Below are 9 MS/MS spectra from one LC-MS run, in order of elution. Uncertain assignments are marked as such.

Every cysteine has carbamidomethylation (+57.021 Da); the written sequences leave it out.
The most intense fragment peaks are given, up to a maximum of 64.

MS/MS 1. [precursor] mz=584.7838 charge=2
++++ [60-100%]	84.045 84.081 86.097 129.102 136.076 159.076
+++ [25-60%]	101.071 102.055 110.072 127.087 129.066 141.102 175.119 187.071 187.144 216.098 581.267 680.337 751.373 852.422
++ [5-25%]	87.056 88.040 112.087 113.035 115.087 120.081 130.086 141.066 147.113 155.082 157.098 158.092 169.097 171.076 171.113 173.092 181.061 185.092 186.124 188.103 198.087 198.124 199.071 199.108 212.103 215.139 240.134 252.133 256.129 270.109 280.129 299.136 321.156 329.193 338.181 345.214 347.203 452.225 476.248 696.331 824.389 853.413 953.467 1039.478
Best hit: TNTTAVENYR, 99%
Explained peaks:
- y1, 175.119
- y2, 338.181
- y3, 452.225
- y4, 581.267
- y5, 680.337
- y6, 751.373
- y7, 852.422
- y8, 953.467
- b2, 216.098
- y1-NH3, 158.092
- y2-NH3, 321.156
- b2-H2O, 198.087
- b2-NH3, 199.071
- b3-H2O, 299.136
- a2, 188.103
- Imm-E-H2O, 84.045
- Imm-N, 87.056
- Imm-E, 102.055
- Imm-R-NH3, 112.087
- Imm-Y, 136.076

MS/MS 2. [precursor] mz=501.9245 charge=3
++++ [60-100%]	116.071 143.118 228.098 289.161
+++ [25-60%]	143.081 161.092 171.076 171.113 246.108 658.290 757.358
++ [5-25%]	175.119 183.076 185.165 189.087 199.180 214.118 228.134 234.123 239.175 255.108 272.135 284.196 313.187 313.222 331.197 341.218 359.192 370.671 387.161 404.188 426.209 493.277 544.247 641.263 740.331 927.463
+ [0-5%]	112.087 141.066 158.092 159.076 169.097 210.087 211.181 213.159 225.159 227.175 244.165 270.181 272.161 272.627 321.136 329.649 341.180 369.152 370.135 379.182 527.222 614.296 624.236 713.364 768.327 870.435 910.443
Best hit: no confident match

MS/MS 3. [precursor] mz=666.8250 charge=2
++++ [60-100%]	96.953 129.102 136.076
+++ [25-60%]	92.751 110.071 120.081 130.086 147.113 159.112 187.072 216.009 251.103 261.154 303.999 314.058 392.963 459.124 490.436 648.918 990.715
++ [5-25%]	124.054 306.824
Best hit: none found

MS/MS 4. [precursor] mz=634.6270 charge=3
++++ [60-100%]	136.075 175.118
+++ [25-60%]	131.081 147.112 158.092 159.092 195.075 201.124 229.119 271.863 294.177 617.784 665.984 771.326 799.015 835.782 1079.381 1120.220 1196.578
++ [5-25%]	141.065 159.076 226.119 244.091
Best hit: unassigned

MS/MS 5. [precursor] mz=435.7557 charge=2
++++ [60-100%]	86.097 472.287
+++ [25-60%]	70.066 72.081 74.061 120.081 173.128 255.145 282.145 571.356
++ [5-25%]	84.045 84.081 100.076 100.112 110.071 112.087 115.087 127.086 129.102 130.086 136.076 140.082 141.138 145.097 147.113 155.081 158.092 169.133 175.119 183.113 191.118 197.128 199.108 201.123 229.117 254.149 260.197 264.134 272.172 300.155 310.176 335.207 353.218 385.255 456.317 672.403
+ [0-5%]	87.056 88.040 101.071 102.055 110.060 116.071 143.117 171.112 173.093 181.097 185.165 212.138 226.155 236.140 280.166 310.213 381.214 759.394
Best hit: PTSLSLPR, 75%
Explained peaks:
- y1, 175.119
- y2, 272.172
- y3, 385.255
- y4, 472.287
- y6, 672.403
- b2, 199.108
- y1-NH3, 158.092
- y2-NH3, 255.145
- b2-H2O, 181.097
- b4-H2O, 381.214
- a2, 171.112
- Imm-P, 70.066
- Imm-T, 74.061
- Imm-L/I, 86.097
- Imm-R-NH3, 112.087

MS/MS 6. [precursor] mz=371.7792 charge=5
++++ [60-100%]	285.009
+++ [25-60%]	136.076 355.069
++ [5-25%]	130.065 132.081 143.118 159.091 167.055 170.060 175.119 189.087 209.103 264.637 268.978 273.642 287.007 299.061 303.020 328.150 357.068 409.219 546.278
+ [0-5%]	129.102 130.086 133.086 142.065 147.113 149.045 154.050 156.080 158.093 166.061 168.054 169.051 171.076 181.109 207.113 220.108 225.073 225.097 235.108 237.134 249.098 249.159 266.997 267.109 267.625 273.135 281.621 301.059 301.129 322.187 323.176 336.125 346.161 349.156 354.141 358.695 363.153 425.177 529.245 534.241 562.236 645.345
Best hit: SEHAHYLDWAVHSFR, 99%
Explained peaks:
- y1, 175.119
- y2, 322.187
- y3, 409.219
- y4, 546.278
- y4^2, 273.642
- y5, 645.345
- y5^2, 323.176
- y6^2, 358.695
- b3, 354.141
- b4, 425.177
- b5, 562.236
- b5^2, 281.621
- b6^2, 363.153
- y1-NH3, 158.093
- y4-H2O^2, 264.637
- a2, 189.087
- a5, 534.241
- internal-HAH, 346.161
- Imm-Y, 136.076
- Imm-W, 159.091

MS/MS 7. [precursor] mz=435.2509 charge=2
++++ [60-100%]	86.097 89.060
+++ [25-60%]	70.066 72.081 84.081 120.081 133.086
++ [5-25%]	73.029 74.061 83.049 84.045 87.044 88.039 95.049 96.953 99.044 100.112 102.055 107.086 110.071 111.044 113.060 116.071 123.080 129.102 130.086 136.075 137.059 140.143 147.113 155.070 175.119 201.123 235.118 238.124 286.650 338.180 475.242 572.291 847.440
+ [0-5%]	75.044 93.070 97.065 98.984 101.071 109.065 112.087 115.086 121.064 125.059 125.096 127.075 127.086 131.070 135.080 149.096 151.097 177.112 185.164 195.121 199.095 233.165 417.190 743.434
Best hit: no confident match

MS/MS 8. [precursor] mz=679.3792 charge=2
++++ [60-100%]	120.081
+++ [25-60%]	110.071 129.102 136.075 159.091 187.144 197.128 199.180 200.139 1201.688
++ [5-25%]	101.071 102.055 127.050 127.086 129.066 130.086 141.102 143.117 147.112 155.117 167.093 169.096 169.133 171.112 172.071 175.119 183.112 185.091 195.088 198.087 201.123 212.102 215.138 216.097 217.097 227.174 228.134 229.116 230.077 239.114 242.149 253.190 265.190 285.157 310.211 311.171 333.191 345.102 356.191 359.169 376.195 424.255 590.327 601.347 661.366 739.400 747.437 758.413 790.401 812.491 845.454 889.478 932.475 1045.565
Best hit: AGLNIVEQSLWK, 95%
Explained peaks:
- y1, 147.112
- y2, 333.191
- y5, 661.366
- y6, 790.401
- y7, 889.478
- b2, 129.066
- b3, 242.149
- b4, 356.191
- y1-H2O, 129.102
- y1-NH3, 130.086
- a2, 101.071
- Imm-E, 102.055
- Imm-W, 159.091

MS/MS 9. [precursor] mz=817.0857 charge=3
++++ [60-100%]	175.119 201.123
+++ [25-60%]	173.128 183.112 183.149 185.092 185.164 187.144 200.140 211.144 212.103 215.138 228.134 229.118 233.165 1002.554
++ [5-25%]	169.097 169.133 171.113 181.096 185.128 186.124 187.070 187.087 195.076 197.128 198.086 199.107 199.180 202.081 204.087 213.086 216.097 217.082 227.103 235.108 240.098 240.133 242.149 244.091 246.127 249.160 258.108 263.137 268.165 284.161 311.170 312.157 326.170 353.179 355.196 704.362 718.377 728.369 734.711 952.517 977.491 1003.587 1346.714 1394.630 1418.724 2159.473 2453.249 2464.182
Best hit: no peptide assigned

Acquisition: Protease for the digest: trypsin. Dissociation method: HCD.